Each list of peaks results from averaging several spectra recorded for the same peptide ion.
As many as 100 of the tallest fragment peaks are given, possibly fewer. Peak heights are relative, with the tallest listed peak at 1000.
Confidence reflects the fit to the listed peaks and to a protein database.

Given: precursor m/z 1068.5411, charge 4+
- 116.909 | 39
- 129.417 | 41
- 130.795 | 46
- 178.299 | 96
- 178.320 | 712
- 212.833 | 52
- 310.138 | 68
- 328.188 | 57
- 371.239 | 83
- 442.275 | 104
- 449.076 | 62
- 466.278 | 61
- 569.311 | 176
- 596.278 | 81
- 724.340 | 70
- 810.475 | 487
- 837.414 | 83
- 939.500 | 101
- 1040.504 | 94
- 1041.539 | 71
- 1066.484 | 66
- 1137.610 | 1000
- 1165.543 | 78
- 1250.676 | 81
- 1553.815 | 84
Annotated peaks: 1137.610 is y11, 810.475 is y8, 569.311 is y11²⁺, 442.275 is y4, 939.500 is y9, 1040.504 is b10, 1553.815 is y15, 837.414 is b8-H2O, 371.239 is y3, 1250.676 is y12, 724.340 is b7-NH3, 328.188 is b3
Best candidate: VEVQGDLNNALTQPQN[Deamidated]QQQLNN[Deamidated]VAVN[Deamidated]STLPTEPATVAPVR
Estimated confidence: very low, 15%
Alternative assignments: VEVQGDLNNALTQPQN[Deamidated]QQQLN[Deamidated]NVAVN[Deamidated]STLPTEPATVAPVR, very low, 15%; VEVQGDLNNALTQPQNQQQLN[Deamidated]N[Deamidated]VAVN[Deamidated]STLPTEPATVAPVR, very low, 15%

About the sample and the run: The sample was obtained from Escherichia coli. How were the ions fragmented? By HCD.